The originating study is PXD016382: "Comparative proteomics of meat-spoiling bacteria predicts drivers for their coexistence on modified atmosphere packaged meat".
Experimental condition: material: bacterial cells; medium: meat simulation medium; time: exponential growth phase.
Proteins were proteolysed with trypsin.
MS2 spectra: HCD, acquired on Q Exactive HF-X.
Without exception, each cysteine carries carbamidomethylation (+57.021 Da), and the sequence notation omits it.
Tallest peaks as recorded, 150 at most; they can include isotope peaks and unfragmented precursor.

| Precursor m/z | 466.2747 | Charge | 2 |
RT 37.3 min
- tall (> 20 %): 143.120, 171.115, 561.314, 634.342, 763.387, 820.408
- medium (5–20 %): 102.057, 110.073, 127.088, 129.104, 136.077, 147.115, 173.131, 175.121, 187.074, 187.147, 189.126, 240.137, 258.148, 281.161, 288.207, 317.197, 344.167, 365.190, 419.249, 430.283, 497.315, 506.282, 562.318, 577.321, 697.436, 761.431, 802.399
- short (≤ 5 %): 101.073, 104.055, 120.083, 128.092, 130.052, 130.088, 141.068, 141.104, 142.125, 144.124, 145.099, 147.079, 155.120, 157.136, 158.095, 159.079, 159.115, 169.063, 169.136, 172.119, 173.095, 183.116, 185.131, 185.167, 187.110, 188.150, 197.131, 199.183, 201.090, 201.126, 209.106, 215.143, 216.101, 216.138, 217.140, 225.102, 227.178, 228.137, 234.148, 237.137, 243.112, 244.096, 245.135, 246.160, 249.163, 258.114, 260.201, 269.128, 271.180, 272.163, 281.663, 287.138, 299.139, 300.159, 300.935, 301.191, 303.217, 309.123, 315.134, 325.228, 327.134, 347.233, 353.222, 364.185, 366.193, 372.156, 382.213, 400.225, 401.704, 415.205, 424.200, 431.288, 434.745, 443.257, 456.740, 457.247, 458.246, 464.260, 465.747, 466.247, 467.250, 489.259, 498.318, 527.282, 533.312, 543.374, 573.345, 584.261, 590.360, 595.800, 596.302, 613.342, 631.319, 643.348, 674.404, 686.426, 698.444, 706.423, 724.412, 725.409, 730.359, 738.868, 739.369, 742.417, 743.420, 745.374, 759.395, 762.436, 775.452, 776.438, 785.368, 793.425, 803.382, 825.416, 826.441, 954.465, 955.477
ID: AVSIPVM(ox)AK, probability 0.99
PTMs: oxidation on M7; Molecular formula: C41H74N10O12S; Mass error: +15.0 ppm; Matched intensity: 36%; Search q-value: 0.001; Observed mass: 930.535 Da; Order not shown by the fragments: A1-V2, M7-A8
Fragment ions:
a2: 143.12
b2: 171.12
y5: 561.31
y7: 761.43
y5-CH4SO: 497.32
y1-H2O: 129.10
b3-H2O: 240.14
b3: 258.15
y7-CH4SO: 697.44
y1: 147.12
y5 13C: 562.32
y5(2+): 281.16
y3: 365.19
internal PVM(ox): 344.17
y1-NH3: 130.09
y2-NH3: 201.13
y7 13C: 762.44
y5-CH4SO 13C: 498.32
b4-H2O: 353.22
internal PVM(ox)A: 415.21
y6: 674.40
a2 13C: 144.12
b2 13C: 172.12
y3-CH4SO: 301.19
immonium M: 104.06
y3 13C: 366.19
y7-CH4SO 13C: 698.44
y5-CH4SO(2+): 249.16
y4: 464.26
y5(2+) 13C: 281.66
Further peaks fit a co-eluting peptide: GITINTAHVEYETEKR (4+, m/z 466.00): y1 175.12, b3 272.16, y2 303.22, y4 533.31, y6 825.42, y7 954.47